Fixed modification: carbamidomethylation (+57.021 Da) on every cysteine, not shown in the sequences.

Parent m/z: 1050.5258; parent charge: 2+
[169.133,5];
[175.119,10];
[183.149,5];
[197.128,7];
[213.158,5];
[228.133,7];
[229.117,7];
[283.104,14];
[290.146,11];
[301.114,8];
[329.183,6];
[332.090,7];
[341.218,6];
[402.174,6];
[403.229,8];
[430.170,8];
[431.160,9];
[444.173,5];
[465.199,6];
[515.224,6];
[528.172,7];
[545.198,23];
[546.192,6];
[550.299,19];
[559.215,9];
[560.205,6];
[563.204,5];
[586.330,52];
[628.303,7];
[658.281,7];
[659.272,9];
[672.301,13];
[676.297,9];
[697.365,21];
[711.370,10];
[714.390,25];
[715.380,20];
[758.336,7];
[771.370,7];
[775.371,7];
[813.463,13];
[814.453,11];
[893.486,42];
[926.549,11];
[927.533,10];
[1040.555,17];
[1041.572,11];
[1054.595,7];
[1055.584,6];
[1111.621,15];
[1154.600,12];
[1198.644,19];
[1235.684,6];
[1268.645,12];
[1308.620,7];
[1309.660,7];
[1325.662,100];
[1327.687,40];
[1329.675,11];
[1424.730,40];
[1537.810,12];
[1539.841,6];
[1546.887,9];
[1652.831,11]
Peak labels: [(169.13, "internal-PV-28"), (197.13, "internal-PV"), (213.16, "internal-LV"), (229.12, "internal-DL"), (283.10, "b3-18"), (290.15, "y2"), (301.11, "b3"), (403.23, "y3"), (430.17, "b4-18"), (431.16, "b4-17"), (545.20, "b5-18"), (550.30, "y4"), (563.20, "b5"), (658.28, "b6-18"), (659.27, "b6-17"), (676.30, "b6"), (697.37, "y5"), (758.34, "b7-17"), (893.49, "y7"), (1040.56, "y8"), (1154.60, "y9"), (1268.65, "y10"), (1325.66, "y11"), (1424.73, "y12"), (1537.81, "y13"), (1652.83, "y14")]
Top hit: EGNFDLVGNNFPVFFIRD
How sure: good, 90%
Modifications: none | Elemental formula: C98H138N24O28 | Backbone bonds with an ion: 13 of 17 | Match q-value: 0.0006 | Peptide ends: one end was not made by the enzyme

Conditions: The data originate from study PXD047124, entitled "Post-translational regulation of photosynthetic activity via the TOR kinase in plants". Source species: Nicotiana benthamiana. Experimental condition: material: leaf; treatment: vehicle (DMSO). Proteins were proteolysed with trypsin. Mass spectrometer Q Exactive, fragmentation HCD.